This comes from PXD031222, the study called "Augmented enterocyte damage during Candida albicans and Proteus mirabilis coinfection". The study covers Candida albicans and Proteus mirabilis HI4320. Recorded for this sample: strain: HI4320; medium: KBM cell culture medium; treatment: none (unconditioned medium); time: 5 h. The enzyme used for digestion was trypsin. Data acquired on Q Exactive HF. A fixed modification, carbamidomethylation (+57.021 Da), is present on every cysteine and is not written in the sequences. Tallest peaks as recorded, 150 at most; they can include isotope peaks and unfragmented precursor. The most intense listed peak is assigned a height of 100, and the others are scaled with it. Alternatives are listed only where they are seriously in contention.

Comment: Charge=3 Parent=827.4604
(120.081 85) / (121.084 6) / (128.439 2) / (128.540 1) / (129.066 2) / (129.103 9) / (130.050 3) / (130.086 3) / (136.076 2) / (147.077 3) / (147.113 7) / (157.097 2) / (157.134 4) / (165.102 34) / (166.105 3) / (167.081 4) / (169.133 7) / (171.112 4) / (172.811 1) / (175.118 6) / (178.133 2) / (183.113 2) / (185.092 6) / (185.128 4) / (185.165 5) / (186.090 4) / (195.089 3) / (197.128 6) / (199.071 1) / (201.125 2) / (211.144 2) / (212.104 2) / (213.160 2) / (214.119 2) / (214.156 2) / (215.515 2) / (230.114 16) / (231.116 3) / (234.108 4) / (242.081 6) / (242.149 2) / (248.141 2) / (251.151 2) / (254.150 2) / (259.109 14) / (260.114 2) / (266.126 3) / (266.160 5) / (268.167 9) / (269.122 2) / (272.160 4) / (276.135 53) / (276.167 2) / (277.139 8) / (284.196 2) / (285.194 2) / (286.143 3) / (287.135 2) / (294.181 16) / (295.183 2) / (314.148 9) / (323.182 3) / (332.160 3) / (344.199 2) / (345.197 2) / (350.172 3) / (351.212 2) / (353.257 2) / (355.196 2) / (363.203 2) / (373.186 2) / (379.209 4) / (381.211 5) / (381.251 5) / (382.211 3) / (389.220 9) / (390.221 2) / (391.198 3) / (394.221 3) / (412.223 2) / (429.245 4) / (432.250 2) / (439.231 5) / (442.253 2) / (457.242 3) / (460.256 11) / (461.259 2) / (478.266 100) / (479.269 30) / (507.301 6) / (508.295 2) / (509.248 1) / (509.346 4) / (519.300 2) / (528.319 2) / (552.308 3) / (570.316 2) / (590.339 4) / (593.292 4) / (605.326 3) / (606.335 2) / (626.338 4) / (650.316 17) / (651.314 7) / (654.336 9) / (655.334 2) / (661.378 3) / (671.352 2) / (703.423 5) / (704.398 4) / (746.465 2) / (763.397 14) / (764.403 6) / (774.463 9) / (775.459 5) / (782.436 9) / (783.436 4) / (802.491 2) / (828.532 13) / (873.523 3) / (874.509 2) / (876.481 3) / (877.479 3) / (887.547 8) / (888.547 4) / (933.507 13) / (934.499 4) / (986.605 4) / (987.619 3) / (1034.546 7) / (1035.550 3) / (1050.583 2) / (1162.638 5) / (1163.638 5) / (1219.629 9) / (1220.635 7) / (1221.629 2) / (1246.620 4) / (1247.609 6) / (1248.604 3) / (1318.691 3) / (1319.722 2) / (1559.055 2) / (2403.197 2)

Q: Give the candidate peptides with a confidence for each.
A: FQLAGHKPVALVGGATGLIGDPSFK (firm)

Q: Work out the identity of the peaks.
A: 147.113 -> y1+; 294.181 -> y2+; 381.211 -> y3+; 478.266 -> y4+; 593.292 -> y5+; 650.316 -> y6+; 763.397 -> y7+; 876.481 -> y8+; 933.507 -> y9+; 1034.546 -> y10+; 1219.629 -> y13+; 1318.691 -> y14+; 276.135 -> b2+; 389.220 -> b3+; 460.256 -> b4+; 654.336 -> b6+; 782.436 -> b7+; 1050.583 -> b22++; 129.103 -> y1-H2O+; 130.086 -> y1-NH3+; 363.203 -> y3-H2O+; 259.109 -> b2-NH3+; 248.141 -> a2+; 626.338 -> a6+; 129.066 -> int. AG; 157.097 -> int. VG; 157.134 -> int. LA-CO; 167.081 -> int. PS-H2O; 169.133 -> int. PV-CO; 171.112 -> int. VA; 185.092 -> int. PS; 185.128 -> int. LA; 185.165 -> int. LV-CO; 195.089 -> int. GH; 197.128 -> int. PV; 212.104 -> int. GAT-H2O; 213.160 -> int. LV; 214.119 -> int. VGG; 214.156 -> int. QL-CO; 230.114 -> int. GAT; 242.149 -> int. QL; 254.150 -> int. TGL-H2O; 266.126 -> int. AGH; 266.160 -> int. HK; 268.167 -> int. PVA; 272.160 -> int. TGL; 284.196 -> int. VAL; 287.135 -> int. GGAT; 314.148 -> int. PSF-H2O; 323.182 -> int. GHK; 332.160 -> int. PSF; 379.209 -> int. LAGH; 381.251 -> int. PVAL; 394.221 -> int. AGHK; 120.081 -> imm(F); 121.084 -> imm(F) isotope; 231.116 -> int. GAT isotope; 260.114 -> b2-NH3+ isotope; 277.139 -> b2+ isotope; 295.183 -> y2+ isotope; 382.211 -> y3+ isotope; 390.221 -> b3+ isotope; 461.259 -> b4+ isotope; 479.269 -> y4+ isotope; 651.314 -> y6+ isotope; 655.334 -> b6+ isotope; 764.403 -> y7+ isotope; 783.436 -> b7+ isotope; 877.479 -> y8+ isotope; 1035.550 -> y10+ isotope; 1220.635 -> y13+ isotope; 1221.629 -> y13+ 2nd isotope

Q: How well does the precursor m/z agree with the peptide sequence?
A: Calculated m/z 827.4602 implies an error of +0.3 ppm.